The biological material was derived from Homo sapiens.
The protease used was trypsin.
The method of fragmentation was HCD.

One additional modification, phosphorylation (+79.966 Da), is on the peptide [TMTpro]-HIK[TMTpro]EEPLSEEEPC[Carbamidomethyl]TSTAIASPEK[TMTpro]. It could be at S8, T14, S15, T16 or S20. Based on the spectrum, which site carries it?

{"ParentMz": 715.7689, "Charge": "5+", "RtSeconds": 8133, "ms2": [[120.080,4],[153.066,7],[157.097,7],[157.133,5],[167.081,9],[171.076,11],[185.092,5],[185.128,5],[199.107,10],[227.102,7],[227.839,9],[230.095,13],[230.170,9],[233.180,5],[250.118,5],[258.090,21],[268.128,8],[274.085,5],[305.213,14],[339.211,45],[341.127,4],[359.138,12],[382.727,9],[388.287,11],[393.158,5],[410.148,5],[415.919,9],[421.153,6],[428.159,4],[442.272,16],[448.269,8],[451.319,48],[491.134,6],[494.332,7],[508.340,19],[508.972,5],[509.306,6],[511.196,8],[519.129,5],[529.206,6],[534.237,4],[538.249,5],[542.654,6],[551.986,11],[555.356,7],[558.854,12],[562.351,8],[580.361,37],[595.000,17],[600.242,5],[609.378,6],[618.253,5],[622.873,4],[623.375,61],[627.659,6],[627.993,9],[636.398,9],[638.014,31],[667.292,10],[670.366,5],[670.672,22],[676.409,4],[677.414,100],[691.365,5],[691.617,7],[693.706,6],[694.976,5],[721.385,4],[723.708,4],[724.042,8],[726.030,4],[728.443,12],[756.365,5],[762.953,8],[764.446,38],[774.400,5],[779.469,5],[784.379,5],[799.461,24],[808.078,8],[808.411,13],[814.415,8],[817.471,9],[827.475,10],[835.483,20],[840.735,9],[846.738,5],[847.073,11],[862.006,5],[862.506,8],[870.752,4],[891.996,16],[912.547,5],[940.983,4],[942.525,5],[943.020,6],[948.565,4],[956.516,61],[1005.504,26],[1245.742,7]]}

A modification at S8 accounts for b10+++ at 627.659, b11+++ at 670.672 and b11++ at 1005.504, whereas one at T14 does not. Looking at b10+++ at 627.659, b11+++ at 670.672 and b11++ at 1005.504, the match is with S8, not with S15. The ions b10+++ at 627.659, b11+++ at 670.672 and b11++ at 1005.504 fit S8 and not T16. The peptide is [TMTpro]-HIK[TMTpro]EEPLS[Phospho]EEEPC[Carbamidomethyl]TSTAIASPEK[TMTpro], with the modification on S8.

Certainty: 0.99
Peak annotations: internal SP-CO 157.097, internal AI-CO 157.133, internal SP-H2O 167.081, internal SP 185.092, internal AI 185.128, internal EP-CO 199.107, internal EP 227.102, internal PC[Carbamidomethyl]-CO 230.095, internal PC[Carbamidomethyl] 258.090, intact tag 305.213, y3++ 339.211, internal PC[Carbamidomethyl]T-H2O 341.127, internal PC[Carbamidomethyl]T 359.138, y4++ 382.727, b5+++ 415.919, b1 442.272, b6+++ 448.269, y1 451.319, b3++ 494.332, b2 555.356, b4++ 558.854, y2-H2O 562.351, y2 580.361, internal PC[Carbamidomethyl]TSTA 618.253, b5++ 623.375, b10+++ 627.659, b10+++ iso1 627.993, b11+++ 670.672, y3 677.414, b7++ 728.443, b13+++ 756.365, b8-H3PO4++ 762.953, y4 764.446, y12-H2O++ 774.400, y5-H2O 817.471, b9-H3PO4++ 827.475, y5 835.483, b10-H3PO4++ 891.996, b10++ 940.983, y6 948.565, b11-H3PO4++ 956.516, b11++ 1005.504, b5 1245.742